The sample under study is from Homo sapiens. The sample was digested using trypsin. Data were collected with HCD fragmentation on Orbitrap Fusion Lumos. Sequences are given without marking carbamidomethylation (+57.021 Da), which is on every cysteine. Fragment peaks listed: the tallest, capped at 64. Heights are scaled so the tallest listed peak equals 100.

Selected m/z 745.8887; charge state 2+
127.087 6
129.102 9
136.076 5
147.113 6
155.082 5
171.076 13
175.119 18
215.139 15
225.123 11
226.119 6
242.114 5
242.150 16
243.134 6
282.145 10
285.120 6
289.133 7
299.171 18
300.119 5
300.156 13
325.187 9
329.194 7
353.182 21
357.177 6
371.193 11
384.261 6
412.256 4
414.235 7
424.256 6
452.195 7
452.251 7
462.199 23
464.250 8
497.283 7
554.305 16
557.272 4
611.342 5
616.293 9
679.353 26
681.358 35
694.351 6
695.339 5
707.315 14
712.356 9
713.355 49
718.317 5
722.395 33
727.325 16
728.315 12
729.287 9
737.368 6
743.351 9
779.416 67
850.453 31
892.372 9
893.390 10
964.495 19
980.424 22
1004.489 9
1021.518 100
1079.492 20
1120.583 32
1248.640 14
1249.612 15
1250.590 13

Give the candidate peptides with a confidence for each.
EIGAVGNAGPAGPAGPR (99%)

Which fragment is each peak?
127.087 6 int(GP-CO)
129.102 9 ?
136.076 5 ?
147.113 6 ?
155.082 5 int(GP)
171.076 13 ?
175.119 18 y1
215.139 15 a2
225.123 11 b2-H2O
226.119 6 int(AGP)
242.114 5 ?
242.150 16 int(IGA)
243.134 6 b2
282.145 10 b3-H2O
285.120 6 ?
289.133 7 ?
299.171 18 ?
300.119 5 ?
300.156 13 b3
325.187 9 ?
329.194 7 y3
353.182 21 b4-H2O
357.177 6 ?
371.193 11 b4
384.261 6 ?
412.256 4 ?
414.235 7 ?
424.256 6 ?
452.195 7 ?
452.251 7 b5-H2O
462.199 23 ?
464.250 8 ?
497.283 7 y5
554.305 16 y6
557.272 4 ?
611.342 5 ?
616.293 9 ?
679.353 26 ?
681.358 35 ?
694.351 6 b8-H2O
695.339 5 b8-NH3
707.315 14 ?
712.356 9 b8
713.355 49 ?
718.317 5 ?
722.395 33 y8
727.325 16 ?
728.315 12 ?
729.287 9 ?
737.368 6 ?
743.351 9 ?
779.416 67 y9
850.453 31 y10
892.372 9 ?
893.390 10 ?
964.495 19 y11
980.424 22 ?
1004.489 9 y12-NH3
1021.518 100 y12
1079.492 20 ?
1120.583 32 y13
1248.640 14 y15
1249.612 15 ?
1250.590 13 ?

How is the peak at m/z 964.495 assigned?
m/z 964.495 is due to y11, that is, the last 11 residues (NAGPAGPAGPR), charge 1+.